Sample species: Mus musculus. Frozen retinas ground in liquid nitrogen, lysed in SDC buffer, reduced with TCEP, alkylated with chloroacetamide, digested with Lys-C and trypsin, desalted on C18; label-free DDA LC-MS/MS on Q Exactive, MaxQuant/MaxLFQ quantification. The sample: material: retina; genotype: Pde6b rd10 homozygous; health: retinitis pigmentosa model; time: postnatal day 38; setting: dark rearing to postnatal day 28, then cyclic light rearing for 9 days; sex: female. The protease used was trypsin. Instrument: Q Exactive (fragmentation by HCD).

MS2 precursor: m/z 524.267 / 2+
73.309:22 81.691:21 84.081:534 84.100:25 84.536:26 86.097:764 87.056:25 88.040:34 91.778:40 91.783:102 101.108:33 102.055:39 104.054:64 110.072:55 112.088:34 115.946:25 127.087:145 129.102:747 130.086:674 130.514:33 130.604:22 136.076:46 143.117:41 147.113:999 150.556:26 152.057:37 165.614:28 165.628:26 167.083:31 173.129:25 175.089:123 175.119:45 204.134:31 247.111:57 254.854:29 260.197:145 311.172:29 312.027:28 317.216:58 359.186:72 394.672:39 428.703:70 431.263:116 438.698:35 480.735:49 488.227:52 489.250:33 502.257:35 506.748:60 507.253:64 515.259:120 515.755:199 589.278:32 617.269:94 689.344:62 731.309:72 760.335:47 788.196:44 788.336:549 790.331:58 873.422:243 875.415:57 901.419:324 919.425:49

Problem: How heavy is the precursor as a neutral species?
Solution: 1046.519 Da, calculated as (m/z − 1.00728) × 2.

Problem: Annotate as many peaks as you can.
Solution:
y1 147.113
y2 260.197
y3 317.216
y4 431.263
y6 689.344
b3 359.186
b4 488.227
b5 617.269
b6 731.309
b7 788.336
b7^2 394.672
b8 901.419
y1-18 129.102
y1-17 130.086
a2 175.089
a5 589.278
a7 760.335
a8 873.422
prec-18^2 515.259
prec-17^2 515.755
imm. K-17 84.081
imm. L/I 86.097
imm. N 87.056
imm. K 101.108
imm. E 102.055
imm. M 104.054
imm. R-17 112.088

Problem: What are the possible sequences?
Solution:
1. AMREENGLK (0.99)